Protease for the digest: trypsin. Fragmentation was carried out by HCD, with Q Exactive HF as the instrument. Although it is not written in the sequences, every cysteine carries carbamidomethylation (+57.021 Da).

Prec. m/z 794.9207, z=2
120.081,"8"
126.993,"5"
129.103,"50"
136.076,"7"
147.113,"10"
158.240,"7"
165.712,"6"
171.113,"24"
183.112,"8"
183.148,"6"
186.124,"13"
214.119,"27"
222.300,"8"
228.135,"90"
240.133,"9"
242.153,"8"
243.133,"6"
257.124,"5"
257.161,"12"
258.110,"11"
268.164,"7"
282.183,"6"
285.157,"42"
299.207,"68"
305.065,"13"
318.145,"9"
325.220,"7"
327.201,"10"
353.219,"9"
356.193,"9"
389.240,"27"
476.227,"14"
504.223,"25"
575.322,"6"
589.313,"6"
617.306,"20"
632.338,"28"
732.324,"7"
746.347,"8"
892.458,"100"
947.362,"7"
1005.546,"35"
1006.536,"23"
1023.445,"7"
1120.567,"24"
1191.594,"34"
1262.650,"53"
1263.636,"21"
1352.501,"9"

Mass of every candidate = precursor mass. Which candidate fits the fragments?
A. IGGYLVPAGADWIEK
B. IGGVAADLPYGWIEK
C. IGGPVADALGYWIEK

B; IGGVAADLPYGWIEK. Matched b and y ions stand at 5 for A, 12 for B and 5 for C.

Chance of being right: 99%
Ions assigned: 129.103 y(1)-H2O+, 136.076 imm Y, 147.113 y(1)+, 171.113 b(2)+, 214.119 int GGV, 228.135 b(3)+, 243.133 int IE, 258.110 int AAD, 285.157 int GGVA, 299.207 a(4)+, 318.145 int PYG, 327.201 b(4)+, 389.240 y(3)+, 504.223 int PYGW, 575.322 y(4)+, 617.306 int PYGWI, 632.338 y(5)+, 746.347 int PYGWIE, 892.458 y(7)+, 1005.546 y(8)+, 1120.567 y(9)+, 1191.594 y(10)+, 1262.650 y(11)+